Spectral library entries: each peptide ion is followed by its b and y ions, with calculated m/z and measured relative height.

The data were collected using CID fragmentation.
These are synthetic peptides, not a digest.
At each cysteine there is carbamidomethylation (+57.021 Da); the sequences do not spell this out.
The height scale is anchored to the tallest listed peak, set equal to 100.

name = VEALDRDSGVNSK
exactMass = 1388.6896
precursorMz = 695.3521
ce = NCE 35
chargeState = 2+
{229.118, 8} <b(2)>
{234.145, 8} <y(2)>
{296.158, 2} <y(6)++>
{300.155, 8} <b(3)>
{348.188, 13} <y(3)>
{431.723, 7} <y(8)++>
{447.256, 4} <y(4)>
{504.278, 6} <y(5)>
{528.266, 10} <b(5)>
{545.778, 5} <y(10)++>
{578.783, 2} <b(11)++>
{581.297, 100} <y(11)++>
{591.310, 49} <y(6)>
{622.299, 5} <b(12)++>
{645.818, 18} <y(12)++>
{684.367, 4} <b(6)>
{706.337, 5} <y(7)>
{799.394, 55} <b(7)>
{862.438, 33} <y(8)>
{886.427, 8} <b(8)>
{943.448, 11} <b(9)>
{977.465, 10} <y(9)>
{1042.516, 45} <b(10)>
{1090.549, 4} <y(10)>
{1156.559, 28} <b(11)>
{1161.586, 9} <y(11)>
{1243.591, 18} <b(12)>

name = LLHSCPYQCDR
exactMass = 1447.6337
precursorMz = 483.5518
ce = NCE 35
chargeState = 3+
{175.119, 2} <y(1)>
{226.137, 3} <b(4)++>
{227.175, 1} <b(2)>
{290.146, 13} <y(2)>
{354.679, 14} <b(6)++>
{364.234, 2} <b(3)>
{419.679, 22} <y(6)++>
{436.210, 86} <b(7)++>
{450.177, 58} <y(3)>
{451.266, 14} <b(4)>
{499.695, 2} <y(7)++>
{500.239, 40} <b(8)++>
{578.235, 100} <y(4)>
{580.255, 5} <b(9)++>
{611.297, 19} <b(5)>
{637.768, 4} <b(10)++>
{668.282, 1} <y(10)++>
{708.350, 3} <b(6)>
{741.298, 4} <y(5)>
{838.351, 3} <y(6)>
{871.413, 6} <b(7)>
{999.472, 2} <b(8)>

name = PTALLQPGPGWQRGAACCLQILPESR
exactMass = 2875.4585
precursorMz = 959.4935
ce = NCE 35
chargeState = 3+
{383.229, 3} <b(4)>
{478.282, 2} <y(8)++>
{488.246, 3} <y(4)>
{496.313, 3} <b(5)>
{601.330, 2} <y(5)>
{624.372, 9} <b(6)>
{714.414, 1} <y(6)>
{842.473, 2} <y(7)>
{879.941, 1} <y(15)++>
{1018.004, 2} <b(19)++>
{1050.017, 5} <y(18)++>
{1078.528, 5} <y(19)++>
{1118.599, 2} <b(11)>
{1127.054, 100} <y(20)++>
{1138.575, 3} <b(21)++>
{1191.084, 16} <y(21)++>
{1195.117, 5} <b(22)++>
{1247.626, 11} <y(22)++>
{1304.168, 3} <y(23)++>
{1308.165, 2} <b(24)++>
{1339.686, 4} <y(24)++>

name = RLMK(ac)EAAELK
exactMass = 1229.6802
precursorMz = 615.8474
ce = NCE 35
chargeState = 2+
{260.197, 22} <y(2)>
{386.213, 6} <b(6)++>
{389.239, 2} <y(3)>
{401.233, 2} <b(3)>
{421.731, 4} <b(7)++>
{460.277, 3} <y(4)>
{486.253, 3} <b(8)++>
{531.314, 11} <y(5)>
{542.795, 2} <b(9)++>
{571.338, 5} <b(4)>
{660.356, 2} <y(6)>
{700.381, 17} <b(5)>
{771.418, 13} <b(6)>
{830.462, 1} <y(7)>
{842.455, 20} <b(7)>
{961.502, 1} <y(8)>
{971.498, 100} <b(8)>
{1074.586, 2} <y(9)>
{1084.582, 37} <b(9)>

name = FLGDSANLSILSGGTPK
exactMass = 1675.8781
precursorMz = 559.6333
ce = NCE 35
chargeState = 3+
{244.166, 8} <y(2)>
{261.160, 38} <b(2)>
{345.213, 4} <y(3)>
{386.732, 4} <y(8)++>
{430.248, 8} <y(9)++>
{433.208, 8} <b(4)>
{459.256, 8} <y(5)>
{486.790, 8} <y(10)++>
{520.240, 8} <b(5)>
{543.811, 38} <y(11)++>
{546.288, 19} <y(6)>
{579.330, 8} <y(12)++>
{591.277, 4} <b(6)>
{622.846, 8} <y(13)++>
{659.372, 31} <y(7)>
{680.359, 8} <y(14)++>
{705.320, 12} <b(7)>
{708.870, 100} <y(15)++>
{765.412, 4} <y(16)++>
{772.456, 8} <y(8)>
{818.404, 8} <b(8)>
{859.488, 8} <y(9)>
{905.436, 12} <b(9)>
{1018.520, 8} <b(10)>

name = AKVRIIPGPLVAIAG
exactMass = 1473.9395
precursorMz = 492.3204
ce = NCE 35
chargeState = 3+
{147.076, 3} <y(2)>
{455.309, 1} <b(4)>
{572.882, 3} <b(11)++>
{608.400, 8} <b(12)++>
{664.942, 100} <b(13)++>
{700.461, 17} <b(14)++>
{794.477, 3} <y(9)>

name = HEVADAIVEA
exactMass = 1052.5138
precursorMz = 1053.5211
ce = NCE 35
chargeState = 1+
{366.177, 1} <b(3)>
{437.214, 2} <b(4)>
{552.241, 13} <b(5)>
{623.278, 22} <b(6)>
{736.362, 79} <b(7)>
{835.431, 88} <b(8)>
{964.473, 100} <b(9)>

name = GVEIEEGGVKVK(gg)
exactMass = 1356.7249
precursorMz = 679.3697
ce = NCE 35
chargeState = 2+
{261.156, 30} <y(1)>
{286.140, 7} <b(3)>
{360.224, 27} <y(2)>
{399.224, 7} <b(4)>
{415.740, 5} <y(7)++>
{488.319, 50} <y(3)>
{499.761, 13} <b(10)++>
{528.266, 18} <b(5)>
{536.803, 10} <y(9)++>
{549.295, 8} <b(11)++>
{587.388, 13} <y(4)>
{601.325, 16} <y(10)++>
{644.409, 32} <y(5)>
{650.859, 23} <y(11)++>
{657.309, 44} <b(6)>
{701.430, 46} <y(6)>
{714.330, 6} <b(7)>
{771.352, 9} <b(8)>
{830.473, 100} <y(7)>
{870.420, 32} <b(9)>
{959.516, 35} <y(8)>
{998.515, 13} <b(10)>
{1072.600, 12} <y(9)>
{1097.584, 44} <b(11)>
{1201.642, 1} <y(10)>

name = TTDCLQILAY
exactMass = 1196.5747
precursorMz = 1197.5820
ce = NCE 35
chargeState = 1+
{591.244, 2} <b(5)>
{607.345, 2} <y(5)>
{719.303, 8} <b(6)>
{832.387, 26} <b(7)>
{945.471, 49} <b(8)>
{1016.508, 100} <b(9)>

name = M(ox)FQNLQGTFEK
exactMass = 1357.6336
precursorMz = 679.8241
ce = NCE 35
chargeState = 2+
{276.155, 11} <y(2)>
{295.111, 23} <b(2)>
{423.224, 58} <y(3)>
{524.271, 24} <y(4)>
{532.772, 5} <y(9)++>
{537.213, 14} <b(4)>
{581.293, 100} <y(5)>
{606.306, 6} <y(10)++>
{650.297, 57} <b(5)>
{709.352, 72} <y(6)>
{778.355, 23} <b(6)>
{822.436, 31} <y(7)>
{835.377, 5} <b(7)>
{936.479, 81} <y(8)>
{1064.537, 58} <y(9)>
{1083.493, 5} <b(9)>
{1211.605, 4} <y(10)>
{1212.535, 15} <b(10)>

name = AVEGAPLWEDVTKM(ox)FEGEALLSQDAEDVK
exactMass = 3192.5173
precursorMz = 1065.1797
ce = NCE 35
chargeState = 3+
{357.177, 2} <b(4)>
{361.208, 6} <y(3)>
{428.214, 7} <b(5)>
{490.251, 6} <y(4)>
{525.267, 3} <b(6)>
{559.290, 5} <y(10)++>
{561.288, 5} <y(5)>
{594.809, 1} <y(11)++>
{638.351, 3} <b(7)>
{659.330, 2} <y(12)++>
{676.315, 14} <y(6)>
{687.841, 4} <y(13)++>
{698.859, 2} <b(13)++>
{752.362, 4} <y(14)++>
{772.377, 4} <b(14)++>
{804.373, 22} <y(7)>
{824.430, 7} <b(8)>
{825.896, 5} <y(15)++>
{845.911, 4} <b(15)++>
{891.405, 100} <y(8)>
{899.414, 5} <y(16)++>
{910.432, 7} <b(16)++>
{938.943, 5} <b(17)++>
{953.473, 6} <b(9)>
{963.462, 14} <y(17)++>
{1003.464, 15} <b(18)++>
{1004.490, 66} <y(9)>
{1013.986, 10} <y(18)++>
{1038.983, 34} <b(19)++>
{1095.525, 28} <b(20)++>
{1117.573, 24} <y(10)>
{1121.033, 8} <y(20)++>
{1152.067, 24} <b(21)++>
{1167.568, 7} <b(11)>
{1185.554, 11} <y(21)++>
{1188.611, 19} <y(11)>
{1195.583, 24} <b(22)++>
{1259.612, 17} <b(23)++>
{1268.616, 9} <b(12)>
{1278.594, 13} <y(22)++>
{1317.126, 6} <b(24)++>
{1317.653, 10} <y(12)>
{1335.136, 5} <y(23)++>
{1352.644, 20} <b(25)++>
{1374.675, 25} <y(13)>
{1383.663, 92} <y(24)++>
{1396.711, 4} <b(13)>
{1417.166, 7} <b(26)++>
{1419.181, 9} <y(25)++>
{1447.692, 20} <y(26)++>
{1474.679, 17} <b(27)++>
{1503.717, 5} <y(14)>
{1512.213, 15} <y(27)++>
{1524.213, 49} <b(28)++>
{1543.746, 4} <b(14)>
{1650.786, 3} <y(15)>
{1690.815, 1} <b(15)>
{1819.857, 1} <b(16)>